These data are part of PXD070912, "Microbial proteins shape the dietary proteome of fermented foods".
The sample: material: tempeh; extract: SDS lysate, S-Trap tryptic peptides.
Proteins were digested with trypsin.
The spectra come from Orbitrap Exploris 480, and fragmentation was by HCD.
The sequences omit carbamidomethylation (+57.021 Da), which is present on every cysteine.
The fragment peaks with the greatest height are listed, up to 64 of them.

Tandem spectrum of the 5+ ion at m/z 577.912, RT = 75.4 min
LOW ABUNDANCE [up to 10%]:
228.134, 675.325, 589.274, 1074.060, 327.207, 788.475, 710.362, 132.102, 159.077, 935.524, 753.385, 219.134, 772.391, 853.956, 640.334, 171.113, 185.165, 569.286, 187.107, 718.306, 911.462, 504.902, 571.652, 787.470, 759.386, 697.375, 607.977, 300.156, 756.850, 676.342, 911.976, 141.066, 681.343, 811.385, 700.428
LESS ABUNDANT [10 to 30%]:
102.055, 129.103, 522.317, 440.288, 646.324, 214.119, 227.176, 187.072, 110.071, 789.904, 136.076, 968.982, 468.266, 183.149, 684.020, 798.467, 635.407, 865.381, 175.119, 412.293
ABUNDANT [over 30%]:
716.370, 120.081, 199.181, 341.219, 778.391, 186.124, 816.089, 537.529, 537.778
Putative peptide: IINVIGEPIDDKGEINTEHYLPIHR
Estimated confidence: 99%
PTMs: none
Monoisotopic mass: 2884.5083 Da
Intensity explained: 67%
Backbone bonds with an ion: 17 of 24
Order not fixed by the main ion series: G13-I15, N16-E18, P22-H24
Identified fragments:
175.119 y1
522.317 y4
635.407 y5
798.467 y6
935.524 y7
468.266 y7^2
640.334 y10^2
789.904 y13^2
853.956 y14^2
911.462 y15^2
607.977 y15^3
968.982 y16^2
646.324 y16^3
684.020 y17^3
1074.060 y18^2
716.370 y18^3
759.386 y19^3
778.391 y20^3
816.089 y21^3
227.176 b2
341.219 b3
440.288 b4
199.181 a2
412.293 a4
159.077 internal GE-28
171.113 internal IG
186.124 internal KG
187.072 internal GE
214.119 internal NV
228.134 internal IN
300.156 internal IGE
102.055 imm E
110.071 imm H
136.076 imm Y